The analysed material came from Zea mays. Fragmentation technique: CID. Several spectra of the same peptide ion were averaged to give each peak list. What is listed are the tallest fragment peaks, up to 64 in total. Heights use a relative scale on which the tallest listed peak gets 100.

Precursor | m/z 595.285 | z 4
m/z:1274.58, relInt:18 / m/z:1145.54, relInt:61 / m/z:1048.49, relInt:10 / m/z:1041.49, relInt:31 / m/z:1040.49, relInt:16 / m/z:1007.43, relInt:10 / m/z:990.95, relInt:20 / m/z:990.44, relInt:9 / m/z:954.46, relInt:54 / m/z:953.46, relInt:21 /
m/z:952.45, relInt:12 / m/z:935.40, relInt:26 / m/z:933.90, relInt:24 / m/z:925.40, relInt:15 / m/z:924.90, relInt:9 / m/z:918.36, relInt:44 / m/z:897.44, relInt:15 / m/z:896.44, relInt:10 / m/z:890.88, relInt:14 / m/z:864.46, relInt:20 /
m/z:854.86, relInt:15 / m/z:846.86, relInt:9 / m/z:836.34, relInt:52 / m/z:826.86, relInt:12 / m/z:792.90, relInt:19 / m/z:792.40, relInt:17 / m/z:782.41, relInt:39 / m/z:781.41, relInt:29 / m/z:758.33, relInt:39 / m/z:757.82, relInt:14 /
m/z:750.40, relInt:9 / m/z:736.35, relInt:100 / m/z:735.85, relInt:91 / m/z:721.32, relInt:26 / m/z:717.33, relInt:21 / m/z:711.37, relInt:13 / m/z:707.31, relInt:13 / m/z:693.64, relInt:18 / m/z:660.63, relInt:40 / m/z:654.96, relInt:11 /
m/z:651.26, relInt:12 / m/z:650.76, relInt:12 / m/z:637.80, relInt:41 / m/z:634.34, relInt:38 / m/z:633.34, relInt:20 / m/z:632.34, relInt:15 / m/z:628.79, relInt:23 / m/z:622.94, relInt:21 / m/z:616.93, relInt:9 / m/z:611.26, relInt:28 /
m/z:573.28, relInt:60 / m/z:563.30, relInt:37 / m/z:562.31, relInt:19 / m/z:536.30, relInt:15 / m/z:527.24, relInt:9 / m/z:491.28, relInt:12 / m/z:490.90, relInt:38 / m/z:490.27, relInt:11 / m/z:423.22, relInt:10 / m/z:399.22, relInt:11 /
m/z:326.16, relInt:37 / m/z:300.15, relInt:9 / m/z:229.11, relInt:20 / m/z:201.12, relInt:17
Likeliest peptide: DLAVLSAGHTIGTSHC[Carbamidomethyl]FSFSDR
Posterior probability: 99%
Explained intensity: 28%
Bonds covered: 11 of 21
Fragment annotation:
a2	201.12
b2	229.11
b3	300.15
b4	399.22
y5	611.26
y17^3+	622.94
y11^2+	650.76
y11^2+ isotope	651.26
y18^3+	660.63
y19^3+	693.64
y12^2+	707.31
y20^3+	717.33
y13^2+	757.82
y6	758.33
y15^2+	854.86
b9	864.46
y7	918.36
y17-H2O^2+	924.90
y17-NH3^2+	925.40
y17^2+	933.90
y18^2+	990.44
y18^2+ isotope	990.95